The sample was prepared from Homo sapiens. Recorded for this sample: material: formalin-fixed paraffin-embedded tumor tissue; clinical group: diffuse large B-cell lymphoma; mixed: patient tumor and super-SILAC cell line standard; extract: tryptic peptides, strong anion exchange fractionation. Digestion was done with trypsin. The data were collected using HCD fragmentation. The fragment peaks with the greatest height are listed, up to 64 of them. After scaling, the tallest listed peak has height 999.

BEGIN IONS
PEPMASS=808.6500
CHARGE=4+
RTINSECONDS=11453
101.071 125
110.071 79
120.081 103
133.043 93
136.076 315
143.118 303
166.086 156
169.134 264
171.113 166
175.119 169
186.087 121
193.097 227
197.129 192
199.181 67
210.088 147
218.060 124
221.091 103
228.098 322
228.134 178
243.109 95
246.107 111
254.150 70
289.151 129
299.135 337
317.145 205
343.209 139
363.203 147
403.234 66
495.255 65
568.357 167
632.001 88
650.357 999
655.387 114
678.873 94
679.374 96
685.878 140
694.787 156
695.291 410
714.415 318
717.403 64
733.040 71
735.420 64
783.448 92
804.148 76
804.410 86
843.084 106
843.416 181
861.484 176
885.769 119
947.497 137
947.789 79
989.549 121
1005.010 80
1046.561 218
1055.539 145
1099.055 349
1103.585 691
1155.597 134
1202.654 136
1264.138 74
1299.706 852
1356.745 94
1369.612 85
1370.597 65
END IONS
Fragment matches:
y11²⁺ 650.357
y11 1299.706
y20²⁺ 1099.055
imm(Y) 136.076
a2 143.118
GY-CO internal 193.097
y23³⁺ isotope 843.416
b3 228.134
y1 175.119
y5 568.357
b2 171.113
y19²⁺ 1055.539
y3 343.209
y17²⁺ 947.497
y21²⁺ 1155.597
imm(Q) 101.071
GC(cam) internal 218.060
GQ internal 186.087
y25³⁺ 885.769
y6 655.387
y23³⁺ 843.084
GY internal 221.091
imm(F) 120.081
y12²⁺ isotope 679.374
GQG internal 243.109
y12 1356.745
y12²⁺ 678.873
imm(C(cam)) 133.043
y7 783.448
y17³⁺ 632.001
y18²⁺ 1005.010
imm(H) 110.071
parent-NH3⁴⁺ 804.148
y20³⁺ 733.040
y13²⁺ 735.420
Possible identities:
  GIGYGQGAGC(cam)LSTDTGEHLGLQFQQSPKPAR as its M+1 isotope	0.90
Modifications: carbamidomethylation on C10; Protein match: Cysteine and glycine-rich protein 3 (CSRP3, P50461); Precursor neutral mass: 3230.571 Da (M+1 peak); Order not shown by the fragments: G1-I2, Y4-Q6, G7-A8, G9-C10, T15-H18, L21-Q24, P27-K28, P29-A30